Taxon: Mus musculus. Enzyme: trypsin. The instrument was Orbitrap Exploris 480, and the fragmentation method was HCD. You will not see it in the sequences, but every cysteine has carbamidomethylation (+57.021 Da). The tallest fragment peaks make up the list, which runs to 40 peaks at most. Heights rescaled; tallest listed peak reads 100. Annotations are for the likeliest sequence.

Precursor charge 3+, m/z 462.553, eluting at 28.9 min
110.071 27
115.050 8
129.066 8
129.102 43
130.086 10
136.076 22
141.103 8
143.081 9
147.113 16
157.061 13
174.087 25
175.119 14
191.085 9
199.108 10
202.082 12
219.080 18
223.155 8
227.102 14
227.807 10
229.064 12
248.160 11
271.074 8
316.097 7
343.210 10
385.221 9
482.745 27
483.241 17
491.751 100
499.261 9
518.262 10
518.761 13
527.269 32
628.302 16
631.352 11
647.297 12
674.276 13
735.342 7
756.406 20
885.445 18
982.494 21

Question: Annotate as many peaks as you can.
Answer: 110.071 imm. H | 129.102 y1-H2O | 130.086 y1-NH3 | 147.113 y1 | 174.087 a2 | 191.085 int SM-CO | 199.108 int PE-CO | 202.082 b2 | 219.080 int SM | 227.102 int PE | 248.160 y2 | 316.097 b3-NH3 | 385.221 y3 | 482.745 y8-H2O++ | 483.241 y8-NH3++ | 491.751 y8++ | 499.261 y4 | 518.262 y9-H2O++ | 518.761 y9-NH3++ | 527.269 y9++ | 628.302 y5 | 735.342 int PEKENH | 756.406 y6 | 885.445 y7 | 982.494 y8

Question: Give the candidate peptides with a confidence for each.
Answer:
  NSMAPEKENHTK [very strong, 99%]

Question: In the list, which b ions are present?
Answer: b2.